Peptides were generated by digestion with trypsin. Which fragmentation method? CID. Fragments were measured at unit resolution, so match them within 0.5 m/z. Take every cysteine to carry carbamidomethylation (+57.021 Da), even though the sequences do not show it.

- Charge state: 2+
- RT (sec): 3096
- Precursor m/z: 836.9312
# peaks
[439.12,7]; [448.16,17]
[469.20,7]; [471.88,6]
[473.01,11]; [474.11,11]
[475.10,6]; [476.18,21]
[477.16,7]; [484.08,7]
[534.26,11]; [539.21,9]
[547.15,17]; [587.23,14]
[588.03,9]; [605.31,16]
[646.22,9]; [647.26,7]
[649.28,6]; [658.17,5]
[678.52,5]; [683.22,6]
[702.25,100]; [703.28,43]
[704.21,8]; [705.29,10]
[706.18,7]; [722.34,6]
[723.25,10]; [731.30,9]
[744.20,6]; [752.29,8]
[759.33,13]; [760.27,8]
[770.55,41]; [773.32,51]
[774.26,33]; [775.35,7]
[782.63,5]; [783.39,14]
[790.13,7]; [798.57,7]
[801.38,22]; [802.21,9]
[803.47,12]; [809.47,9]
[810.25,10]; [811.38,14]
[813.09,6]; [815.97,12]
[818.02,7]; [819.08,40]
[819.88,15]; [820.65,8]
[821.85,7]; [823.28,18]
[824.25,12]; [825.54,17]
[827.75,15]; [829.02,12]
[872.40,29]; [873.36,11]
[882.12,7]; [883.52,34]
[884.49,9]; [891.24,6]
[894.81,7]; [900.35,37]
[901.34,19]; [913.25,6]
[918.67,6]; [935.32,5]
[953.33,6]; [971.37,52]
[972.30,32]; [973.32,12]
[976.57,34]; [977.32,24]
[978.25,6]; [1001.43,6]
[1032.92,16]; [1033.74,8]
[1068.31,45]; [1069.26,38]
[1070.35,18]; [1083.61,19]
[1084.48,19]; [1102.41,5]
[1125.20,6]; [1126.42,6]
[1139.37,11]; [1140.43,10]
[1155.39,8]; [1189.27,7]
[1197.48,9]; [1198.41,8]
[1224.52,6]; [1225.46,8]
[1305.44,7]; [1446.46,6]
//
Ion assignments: 476.18 y4 | 605.31 y5 | 702.25 y6 | 773.32 y7 | 872.40 y8 | 1001.43 y9 | 1102.41 y10 | 484.08 b5 | 801.38 b8 | 900.35 b9 | 971.37 b10 | 1197.48 b12 | 587.23 y5-H2O | 1084.48 y10-H2O | 783.39 b8-H2O | 953.33 b10-H2O | 827.75 prec-H2O^2+ | 477.16 y4 iso1 | 703.28 y6 iso1 | 774.26 y7 iso1 | 802.21 b8 iso1 | 873.36 y8 iso1 | 901.34 b9 iso1 | 972.30 b10 iso1 | 1198.41 b12 iso1
Peptide call: VAVVDSTEVAPEPFGR [very strong]
Elemental formula: C74H117N19O25
Calculated mass: 1671.8468 Da
Mass error: +0.6 ppm
Bonds covered: 8 of 15
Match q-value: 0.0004
Order not shown by the fragments: V1-D5, P13-R16